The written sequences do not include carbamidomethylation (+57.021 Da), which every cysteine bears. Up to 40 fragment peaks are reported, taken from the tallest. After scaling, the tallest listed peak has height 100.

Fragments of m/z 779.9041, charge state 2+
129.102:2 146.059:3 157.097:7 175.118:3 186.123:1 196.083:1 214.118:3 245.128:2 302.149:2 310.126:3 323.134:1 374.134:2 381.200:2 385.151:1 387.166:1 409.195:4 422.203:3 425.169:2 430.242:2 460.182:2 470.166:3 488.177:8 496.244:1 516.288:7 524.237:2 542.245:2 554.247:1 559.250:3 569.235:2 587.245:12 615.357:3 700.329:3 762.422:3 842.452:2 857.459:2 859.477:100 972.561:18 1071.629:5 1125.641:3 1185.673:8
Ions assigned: none
Top hit: unassigned
Precursor neutral mass: 1557.794 Da

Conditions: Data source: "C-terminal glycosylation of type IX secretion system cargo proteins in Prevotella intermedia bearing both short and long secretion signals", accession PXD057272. The sample was prepared from Prevotella intermedia ATCC 25611 = DSM 20706. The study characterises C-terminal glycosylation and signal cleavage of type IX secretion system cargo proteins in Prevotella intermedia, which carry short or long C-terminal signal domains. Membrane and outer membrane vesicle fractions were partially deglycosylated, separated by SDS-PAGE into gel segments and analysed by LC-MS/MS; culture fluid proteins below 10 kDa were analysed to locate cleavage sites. The sample: strain: ATCC 25611; medium: brain-heart infusion and tryptic soy broth with hemin, vitamin K and cysteine; time: 24 h growth. The protein sample was treated with trypsin for digestion. Measurements were performed with Orbitrap Fusion Lumos as the instrument.